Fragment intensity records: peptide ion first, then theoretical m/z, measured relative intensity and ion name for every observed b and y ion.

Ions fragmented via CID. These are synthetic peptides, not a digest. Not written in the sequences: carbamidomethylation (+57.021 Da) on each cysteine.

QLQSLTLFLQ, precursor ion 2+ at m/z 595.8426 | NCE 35
242.1499 (4) [b2] 260.1605 (62) [y2] 370.2085 (12) [b3]
407.2289 (80) [y3] 457.2405 (6) [b4] 520.3130 (94) [y4]
570.3246 (72) [b5] 621.3607 (100) [y5] 671.3723 (72) [b6]
734.4447 (5) [y6] 784.4564 (67) [b7] 821.4767 (19) [y7]
931.5247 (70) [b8] 1044.6088 (93) [b9]

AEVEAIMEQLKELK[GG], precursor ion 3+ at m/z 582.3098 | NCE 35
201.0870 (8) [b2] 261.1557 (5) [y1] 300.1554 (3) [b3]
374.2398 (1) [y2] 429.1980 (2) [b4] 500.2351 (2) [b5]
501.2849 (2) [y7²⁺] 566.8052 (6) [y8²⁺] 613.3192 (3) [b6]
623.3472 (8) [y9²⁺] 631.3774 (2) [y4] 658.8658 (9) [y10²⁺]
686.3448 (3) [b12²⁺] 723.3871 (33) [y11²⁺] 744.4614 (3) [y5]
772.9213 (100) [y12²⁺] 837.4426 (2) [y13²⁺]

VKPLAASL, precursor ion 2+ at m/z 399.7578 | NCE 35
132.1019 (6) [y1] 219.1339 (18) [y2] 228.1707 (41) [b2]
290.1711 (4) [y3] 325.2234 (2) [b3] 334.2105 (5) [b7²⁺]
350.2236 (2) [y7²⁺] 361.2082 (9) [y4] 438.3075 (9) [b4]
509.3446 (7) [b5] 571.3450 (100) [y6] 580.3817 (20) [b6]
667.4138 (16) [b7] 699.4399 (3) [y7]

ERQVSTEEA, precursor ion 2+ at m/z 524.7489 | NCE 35
219.0975 (8) [y2] 286.1510 (5) [b2] 348.1401 (5) [y3]
414.2096 (4) [b3] 415.7038 (11) [b7²⁺] 449.1878 (11) [y4]
460.2276 (24) [y8²⁺] 480.2251 (100) [b8²⁺] 513.2780 (29) [b4]
536.2198 (16) [y5] 600.3100 (18) [b5] 635.2883 (3) [y6]
701.3577 (14) [b6] 763.3469 (8) [y7] 830.4003 (41) [b7]
959.4429 (3) [b8]

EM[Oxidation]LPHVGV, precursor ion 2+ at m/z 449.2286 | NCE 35
175.1077 (2) [y2] 274.1761 (3) [y3] 277.0853 (3) [b2]
311.1896 (2) [y6²⁺] 362.1783 (2) [b6²⁺] 390.1693 (8) [b3]
411.2350 (10) [y4] 508.2878 (100) [y5] 621.3719 (19) [y6]
624.2810 (3) [b5] 780.3709 (2) [b7]